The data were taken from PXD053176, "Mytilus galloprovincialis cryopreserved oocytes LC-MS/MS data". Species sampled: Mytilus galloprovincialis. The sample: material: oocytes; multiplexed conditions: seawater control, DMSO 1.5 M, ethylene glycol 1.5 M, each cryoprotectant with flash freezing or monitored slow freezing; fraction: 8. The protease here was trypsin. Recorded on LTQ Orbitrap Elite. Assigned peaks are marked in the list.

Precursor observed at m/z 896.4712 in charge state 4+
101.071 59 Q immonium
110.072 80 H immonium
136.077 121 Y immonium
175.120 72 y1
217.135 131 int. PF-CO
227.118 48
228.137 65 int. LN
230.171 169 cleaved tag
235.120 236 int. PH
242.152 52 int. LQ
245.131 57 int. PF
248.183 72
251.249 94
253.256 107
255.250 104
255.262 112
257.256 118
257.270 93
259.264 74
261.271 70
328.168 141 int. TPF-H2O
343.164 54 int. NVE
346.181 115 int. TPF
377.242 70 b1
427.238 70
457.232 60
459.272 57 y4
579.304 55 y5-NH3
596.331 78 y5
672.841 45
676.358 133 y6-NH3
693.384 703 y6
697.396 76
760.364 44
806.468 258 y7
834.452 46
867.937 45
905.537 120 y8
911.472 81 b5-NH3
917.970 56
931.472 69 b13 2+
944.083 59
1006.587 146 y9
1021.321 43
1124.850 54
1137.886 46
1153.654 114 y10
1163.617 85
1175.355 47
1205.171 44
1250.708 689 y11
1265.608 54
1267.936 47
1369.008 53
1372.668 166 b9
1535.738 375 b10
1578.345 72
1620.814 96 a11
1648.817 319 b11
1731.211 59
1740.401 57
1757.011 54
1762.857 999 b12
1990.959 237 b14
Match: [+229.1629]-FTMYRPESMYLNVELQTPFTVIPHLNGR
Match probability: 99%
Modifications: a TMT 6/10/11-plex tag on the N-terminus; Theoretical neutral mass: 3581.8366 Da; Intensity explained: 74%; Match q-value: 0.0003; Protein match: VWFD domain-containing protein (MGAL_10B092382A, A0A8B6HNF8); Species: Mytilus galloprovincialis; Precursor neutral mass: 3581.856 Da